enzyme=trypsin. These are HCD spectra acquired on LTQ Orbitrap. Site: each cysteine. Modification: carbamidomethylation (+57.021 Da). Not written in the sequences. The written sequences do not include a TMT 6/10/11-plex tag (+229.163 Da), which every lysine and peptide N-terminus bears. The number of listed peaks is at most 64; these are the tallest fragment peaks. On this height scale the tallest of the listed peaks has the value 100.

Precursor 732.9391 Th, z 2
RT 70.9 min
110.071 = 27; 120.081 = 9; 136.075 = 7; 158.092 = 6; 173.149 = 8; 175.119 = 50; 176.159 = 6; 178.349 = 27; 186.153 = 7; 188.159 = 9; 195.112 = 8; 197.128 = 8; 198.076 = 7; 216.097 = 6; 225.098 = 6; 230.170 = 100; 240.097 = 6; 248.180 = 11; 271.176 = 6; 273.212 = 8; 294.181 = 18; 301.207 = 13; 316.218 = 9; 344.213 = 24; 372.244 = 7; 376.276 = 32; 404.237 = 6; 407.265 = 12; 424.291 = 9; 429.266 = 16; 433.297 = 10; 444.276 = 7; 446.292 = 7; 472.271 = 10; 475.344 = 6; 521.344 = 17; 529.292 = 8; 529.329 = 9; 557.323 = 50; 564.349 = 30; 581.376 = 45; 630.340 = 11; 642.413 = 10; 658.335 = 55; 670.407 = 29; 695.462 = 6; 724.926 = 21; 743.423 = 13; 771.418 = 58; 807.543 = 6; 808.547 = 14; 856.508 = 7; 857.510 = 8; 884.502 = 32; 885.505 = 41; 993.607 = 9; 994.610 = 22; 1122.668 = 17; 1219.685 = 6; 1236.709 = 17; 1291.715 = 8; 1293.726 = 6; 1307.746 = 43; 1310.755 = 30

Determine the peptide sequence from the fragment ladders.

Precursor (2+) at m/z 732.9391: neutral mass 1463.864 Da.

y fragments, read from the C-terminus, starting with one water and one proton (19.018):
y1 175.119: +156.101 = R
y 581.376: +406.257 = a stretch of undetermined residues
y 807.543: +226.167 = a gap consistent with L/I + L/I
y 993.607: +186.064 = a gap consistent with W, or A + D, or E + G
Delta mass, final y ion to intact peptide (MH+): 471.26 = a gap consistent with N + Q, after taking off the terminal +229.16

b ions in order from the N-terminus, measured from a proton (1.007):
b1 344.213: +343.206 = N with the terminal +229.16
b2 472.271: +128.058 = Q
b3 529.292: +57.021 = G
b4 658.335: +129.043 = E
b5 771.418: +113.083 = L/I
b6 884.502: +113.084 = L/I

Result: NQGELL<gap 406.257>R, incomplete where a mass is shown. L stands for leucine or isoleucine, which have the same mass.

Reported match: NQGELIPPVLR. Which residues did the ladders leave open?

406.257 Da is PPVL, whose residues add up to 406.258.
The whole peptide comes to 1463.866 Da, against 1463.864 measured.

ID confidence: 0.99
Annotated peaks: 158.092 is y1-NH3 | 175.119 is y1 | 230.170 is cleaved tag | 271.176 is y2-NH3 | 294.181 is int(PPV) | 316.218 is a1 | 344.213 is b1 | 407.265 is int(IPPV) | 444.276 is a2 | 472.271 is b2 | 529.292 is b3 | 564.349 is y5-NH3 | 581.376 is y5 | 630.340 is a4 | 658.335 is b4 | 743.423 is a5 | 771.418 is b5 | 807.543 is y7 | 856.508 is a6 | 884.502 is b6 | 993.607 is y9